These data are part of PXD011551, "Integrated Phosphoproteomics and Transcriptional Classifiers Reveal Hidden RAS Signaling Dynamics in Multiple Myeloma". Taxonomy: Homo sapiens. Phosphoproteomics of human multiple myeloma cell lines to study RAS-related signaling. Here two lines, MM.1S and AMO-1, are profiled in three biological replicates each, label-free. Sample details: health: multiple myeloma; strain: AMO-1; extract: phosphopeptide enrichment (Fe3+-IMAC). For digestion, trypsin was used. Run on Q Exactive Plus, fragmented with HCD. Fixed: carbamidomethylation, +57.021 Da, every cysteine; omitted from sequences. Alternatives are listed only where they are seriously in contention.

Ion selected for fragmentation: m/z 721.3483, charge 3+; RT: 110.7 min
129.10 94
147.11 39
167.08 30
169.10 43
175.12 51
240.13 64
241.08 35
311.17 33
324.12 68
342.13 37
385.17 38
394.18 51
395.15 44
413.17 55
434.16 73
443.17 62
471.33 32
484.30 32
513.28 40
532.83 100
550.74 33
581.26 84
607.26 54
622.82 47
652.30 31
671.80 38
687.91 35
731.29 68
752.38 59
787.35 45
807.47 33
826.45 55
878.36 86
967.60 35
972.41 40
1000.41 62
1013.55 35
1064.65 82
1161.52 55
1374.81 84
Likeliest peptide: S(+79.97)ET(+79.97)APAAPAAAPPAEKAPVKK (very likely, 90%)
Mods: phosphorylation on S1 and phosphorylation on T3
Chemical formula: C89H150N24O34P2
Precursor mass error: +0.4 ppm
Explained intensity: 35%
Cleavages seen: 6 of 20
Precursor neutral mass: 2161.023 Da
Order not shown by the fragments: S1-A4, P5-A7, P8-A11, P13-A17, P18-K20
Assignments: y1-H2O (129.10), y1 (147.11), int APA (240.13), int APAA (311.17), y4 (471.33), y9++ (484.30), y10++ (532.83), y14++ (687.91), y17++ (807.47), y9 (967.60), b11-H3PO4 (1000.41), y10 (1064.65), y14 (1374.81)